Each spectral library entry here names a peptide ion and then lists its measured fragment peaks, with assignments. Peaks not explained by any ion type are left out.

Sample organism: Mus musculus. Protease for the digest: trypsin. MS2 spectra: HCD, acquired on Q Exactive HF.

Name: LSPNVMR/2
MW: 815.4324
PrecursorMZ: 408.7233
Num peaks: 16
173.129 424 a2
175.119 354 y1
184.108 55 int PN-28
201.124 168 b2
212.103 292 int PN
289.132 104 y2-17
300.151 205 y5-17(2+)
306.159 151 y2
308.665 673 y5(2+)
311.170 125 int PNV
352.182 46 y6(2+)
405.227 331 y3
502.242 142 y4-17
519.271 674 y4
616.323 999 y5
703.355 96 y6
Confidence: firm, 99%